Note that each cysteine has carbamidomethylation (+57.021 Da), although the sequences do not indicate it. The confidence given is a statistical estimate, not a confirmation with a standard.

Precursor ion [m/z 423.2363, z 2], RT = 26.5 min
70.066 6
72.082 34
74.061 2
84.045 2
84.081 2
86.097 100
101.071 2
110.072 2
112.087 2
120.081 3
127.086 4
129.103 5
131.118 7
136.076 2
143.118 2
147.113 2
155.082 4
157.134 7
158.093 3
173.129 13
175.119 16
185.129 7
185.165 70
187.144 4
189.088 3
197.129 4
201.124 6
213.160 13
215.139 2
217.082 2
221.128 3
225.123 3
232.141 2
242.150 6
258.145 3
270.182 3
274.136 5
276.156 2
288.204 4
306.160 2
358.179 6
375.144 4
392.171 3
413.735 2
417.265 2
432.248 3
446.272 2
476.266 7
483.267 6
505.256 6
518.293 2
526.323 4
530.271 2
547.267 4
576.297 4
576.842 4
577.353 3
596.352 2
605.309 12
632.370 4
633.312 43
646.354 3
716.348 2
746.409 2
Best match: VIGALCGR (confidence 99%)
Modifications: only the fixed ones; Chemical formula: C35H64N12O10S; Explained intensity: 65%; Backbone bonds with an ion: 6 of 7; Order taken from the database: V1-I2
Ion assignments:
70.066 6 ?
72.082 34 imm. V
74.061 2 ?
84.045 2 ?
84.081 2 ?
86.097 100 imm. L/I
101.071 2 ?
110.072 2 ?
112.087 2 imm. R-17
120.081 3 ?
127.086 4 ?
129.103 5 ?
131.118 7 ?
136.076 2 ?
143.118 2 ?
147.113 2 ?
155.082 4 ?
157.134 7 AL-28 internal
158.093 3 y(1)-17
173.129 13 ?
175.119 16 y(1)
185.129 7 AL internal
185.165 70 a(2)
187.144 4 ?
189.088 3 ?
197.129 4 ?
201.124 6 ?
213.160 13 b(2)
215.139 2 ?
217.082 2 ?
221.128 3 ?
225.123 3 ?
232.141 2 y(2)
242.150 6 IGA internal
258.145 3 ?
270.182 3 b(3)
274.136 5 ?
276.156 2 ?
288.204 4 ?
306.160 2 ?
358.179 6 ?
375.144 4 y(3)-17
392.171 3 y(3)
413.735 2 ?
417.265 2 ?
432.248 3 ?
446.272 2 ?
476.266 7 ?
483.267 6 ?
505.256 6 y(4)
518.293 2 ?
526.323 4 ?
530.271 2 ?
547.267 4 ?
576.297 4 y(5)
576.842 4 ?
577.353 3 ?
596.352 2 ?
605.309 12 ?
632.370 4 ?
633.312 43 y(6)
646.354 3 ?
716.348 2 ?
746.409 2 ?

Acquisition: organism=Frankia alni ACN14a. Proteomic profiling of the nitrogen-fixing actinobacterium Frankia alni ACN14a to define proteins involved in its molecular dialogue with its actinorhizal plant host. Experimental condition: strain: ACN14a. Protease for the digest: trypsin. The experiment used Q Exactive as its mass spectrometer.